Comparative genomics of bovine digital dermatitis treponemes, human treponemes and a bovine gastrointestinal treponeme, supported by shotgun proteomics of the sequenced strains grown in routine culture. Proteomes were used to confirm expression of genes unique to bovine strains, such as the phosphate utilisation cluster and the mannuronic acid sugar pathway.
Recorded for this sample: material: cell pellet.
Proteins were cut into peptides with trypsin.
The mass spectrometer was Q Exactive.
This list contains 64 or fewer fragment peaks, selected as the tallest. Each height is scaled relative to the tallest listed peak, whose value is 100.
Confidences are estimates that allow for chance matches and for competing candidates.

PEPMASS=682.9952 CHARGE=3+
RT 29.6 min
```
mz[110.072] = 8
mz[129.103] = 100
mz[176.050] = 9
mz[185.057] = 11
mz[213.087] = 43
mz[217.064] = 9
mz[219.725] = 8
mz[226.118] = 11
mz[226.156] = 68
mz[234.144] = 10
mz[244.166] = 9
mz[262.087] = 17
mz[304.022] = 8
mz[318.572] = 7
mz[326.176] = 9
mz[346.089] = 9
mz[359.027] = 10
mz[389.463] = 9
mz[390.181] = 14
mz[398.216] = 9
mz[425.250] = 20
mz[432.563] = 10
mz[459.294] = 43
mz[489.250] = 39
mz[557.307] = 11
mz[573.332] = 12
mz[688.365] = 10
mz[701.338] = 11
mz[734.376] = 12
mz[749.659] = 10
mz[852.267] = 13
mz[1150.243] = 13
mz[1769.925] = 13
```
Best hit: M[Oxidation]NKVPDLTDDDVDNPKSK
Reliability: good, 90%
Mods: oxidation on M1
Elemental formula: C84H139N23O34S
Error: +3.0 ppm
Bonds covered: 8 of 17
Protein: Cytoplasmic filament protein A (cfpA, Q9RR47)
Observed mass: 2045.964 Da
Annotation: 129.103 [y1-18] | 234.144 [y2] | 262.087 [b2] | 346.089 [DDD internal] | 390.181 [b3] | 425.250 [b4-64] | 459.294 [y4] | 489.250 [b4] | 573.332 [y5] | 688.365 [y6] | 701.338 [b6]